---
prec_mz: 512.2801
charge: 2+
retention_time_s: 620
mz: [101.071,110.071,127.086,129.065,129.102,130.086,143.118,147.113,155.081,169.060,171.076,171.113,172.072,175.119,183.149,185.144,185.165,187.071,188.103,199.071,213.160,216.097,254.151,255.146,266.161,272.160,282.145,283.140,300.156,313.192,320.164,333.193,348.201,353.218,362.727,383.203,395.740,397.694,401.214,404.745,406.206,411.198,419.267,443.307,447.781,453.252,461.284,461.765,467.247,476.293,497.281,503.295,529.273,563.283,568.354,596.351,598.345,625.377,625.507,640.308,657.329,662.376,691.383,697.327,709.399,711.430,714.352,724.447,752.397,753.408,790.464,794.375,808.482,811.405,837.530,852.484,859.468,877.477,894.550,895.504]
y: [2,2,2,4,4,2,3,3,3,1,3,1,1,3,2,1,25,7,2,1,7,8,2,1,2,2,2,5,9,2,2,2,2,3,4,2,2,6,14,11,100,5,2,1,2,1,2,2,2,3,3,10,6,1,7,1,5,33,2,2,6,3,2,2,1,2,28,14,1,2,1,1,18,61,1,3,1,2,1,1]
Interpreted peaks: 101.071 [immonium Q]; 127.086 [PG-CO internal]; 155.081 [PG internal]; 175.119 [y1]; 185.165 [a2]; 213.160 [b2]; 254.151 [VPG internal]; 283.140 [PGQ internal]; 320.164 [y5-H2O++]; 383.203 [y3-H2O]; 397.694 [y7-NH3++]; 401.214 [y3]; 406.206 [y7++]; 411.198 [PGQQ internal]; 529.273 [y4]; 640.308 [y5-NH3]; 657.329 [y5]; 697.327 [y6-NH3]; 714.352 [y6]; 794.375 [y7-NH3]; 811.405 [y7]
Peptide call: LVPGQQPER
How sure: fairly confident, 90%
Molecular formula: C44H74N14O14 | Mass error: -5.1 ppm | Share of listed intensity explained: 57% | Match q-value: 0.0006 | Taxon: Akkermansia muciniphila | Measured neutral mass: 1022.546 Da | Order taken from the database: L1-V2, P7-E8
Another precursor seems to contribute: EGLVGPRPAK, 2+, precursor 512.30. Ions: 147.113 [y1]; 187.071 [b2]; 300.156 [b3]; 568.354 [y5]; 625.377 [y6]; 709.399 [b7]; 724.447 [y7]; 837.530 [y8]; 894.550 [y9]

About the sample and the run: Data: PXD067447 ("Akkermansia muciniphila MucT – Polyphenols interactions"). The origin of the sample is Akkermansia muciniphila ATCC BAA-835. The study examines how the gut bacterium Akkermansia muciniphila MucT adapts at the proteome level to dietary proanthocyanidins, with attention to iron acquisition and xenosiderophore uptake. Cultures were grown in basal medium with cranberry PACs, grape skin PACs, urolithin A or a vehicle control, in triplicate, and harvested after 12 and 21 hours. Sample conditions: strain: MucT (ATCC BAA-835); material: cells; medium: basal medium; treatment: vehicle control; time: 21 h. Proteins were digested with trypsin. Fragmentation by HCD; spectra measured on Orbitrap Exploris 480.